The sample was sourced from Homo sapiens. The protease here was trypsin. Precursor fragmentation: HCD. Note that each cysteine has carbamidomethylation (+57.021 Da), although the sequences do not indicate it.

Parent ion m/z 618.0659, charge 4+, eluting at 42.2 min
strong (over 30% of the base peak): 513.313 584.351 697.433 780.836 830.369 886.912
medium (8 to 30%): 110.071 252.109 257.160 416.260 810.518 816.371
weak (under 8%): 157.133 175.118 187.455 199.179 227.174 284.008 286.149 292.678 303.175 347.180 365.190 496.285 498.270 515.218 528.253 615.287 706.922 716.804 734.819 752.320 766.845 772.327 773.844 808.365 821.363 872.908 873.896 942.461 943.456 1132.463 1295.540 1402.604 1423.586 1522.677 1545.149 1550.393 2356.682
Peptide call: HNLYSSESEDRNAGVILAPLQR, secure
Modified residues: none; Formula: C105H169N33O36; Matched intensity: 90%; Cleavages seen: 14 of 21; Protein: Nicotinamide/nicotinic acid mononucleotide adenylyltransferase 1 (NMNAT1, Q9HAN9); Protein positions: 251-272; Taxon: Homo sapiens; Observed mass: 2468.234 Da
Marked peaks: 830.369: b15++, 513.313: y4+, 584.351: y5+, 780.836: b14++, 697.433: y6+, 886.912: b16++, 257.160: y4++, 252.109: b2+, 810.518: y7+, 110.071: immonium H, 416.260: y3+, 821.363: b15-H2O++, 772.327: b14-NH3++, 175.118: y1+, 347.180: b3-H2O+, 227.174: int(IL), 943.456: b17++, 292.678: y5++, 365.190: b3+, 716.804: b12++, 496.285: y4-NH3+, 752.320: b13++, 199.179: int(IL-CO), 528.253: b4+, 615.287: b5+, 286.149: y2-NH3+, 515.218: b9-H2O++, 303.175: y2+